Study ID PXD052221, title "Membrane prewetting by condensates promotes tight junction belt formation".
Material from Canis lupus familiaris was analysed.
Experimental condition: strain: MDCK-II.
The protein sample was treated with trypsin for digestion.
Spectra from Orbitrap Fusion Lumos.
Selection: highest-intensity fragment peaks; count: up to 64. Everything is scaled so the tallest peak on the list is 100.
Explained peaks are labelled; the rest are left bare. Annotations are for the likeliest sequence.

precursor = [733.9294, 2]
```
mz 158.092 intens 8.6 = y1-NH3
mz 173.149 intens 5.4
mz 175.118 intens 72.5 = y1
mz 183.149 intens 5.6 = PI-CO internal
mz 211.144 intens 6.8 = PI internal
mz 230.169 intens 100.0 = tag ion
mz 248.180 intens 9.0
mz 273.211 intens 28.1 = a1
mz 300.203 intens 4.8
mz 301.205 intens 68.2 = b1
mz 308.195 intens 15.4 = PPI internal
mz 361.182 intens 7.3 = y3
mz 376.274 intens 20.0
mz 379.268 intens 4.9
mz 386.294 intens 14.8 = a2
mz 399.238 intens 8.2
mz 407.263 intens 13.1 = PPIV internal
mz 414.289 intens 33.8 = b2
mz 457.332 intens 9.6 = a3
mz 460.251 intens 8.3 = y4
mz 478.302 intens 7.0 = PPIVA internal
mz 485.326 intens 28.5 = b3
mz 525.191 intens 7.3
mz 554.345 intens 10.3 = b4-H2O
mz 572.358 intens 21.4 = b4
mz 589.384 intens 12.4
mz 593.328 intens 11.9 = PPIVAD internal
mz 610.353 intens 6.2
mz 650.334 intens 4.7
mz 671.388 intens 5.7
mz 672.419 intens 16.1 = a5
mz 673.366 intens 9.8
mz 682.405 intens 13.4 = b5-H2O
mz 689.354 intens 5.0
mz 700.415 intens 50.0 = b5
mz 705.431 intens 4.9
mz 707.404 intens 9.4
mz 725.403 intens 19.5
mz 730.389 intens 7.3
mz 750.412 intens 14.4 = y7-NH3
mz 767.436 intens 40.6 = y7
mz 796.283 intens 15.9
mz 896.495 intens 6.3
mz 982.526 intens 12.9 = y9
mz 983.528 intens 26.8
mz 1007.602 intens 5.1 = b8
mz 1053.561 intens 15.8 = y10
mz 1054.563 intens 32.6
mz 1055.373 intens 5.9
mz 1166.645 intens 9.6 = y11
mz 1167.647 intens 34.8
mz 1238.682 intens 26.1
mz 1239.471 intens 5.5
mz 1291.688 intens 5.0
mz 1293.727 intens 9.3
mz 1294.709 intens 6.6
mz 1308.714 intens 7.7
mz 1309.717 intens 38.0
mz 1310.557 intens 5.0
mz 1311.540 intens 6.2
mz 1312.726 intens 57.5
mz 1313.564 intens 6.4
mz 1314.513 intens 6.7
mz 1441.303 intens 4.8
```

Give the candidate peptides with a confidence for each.
* (tmt)-ALASQPPIVADR: 99%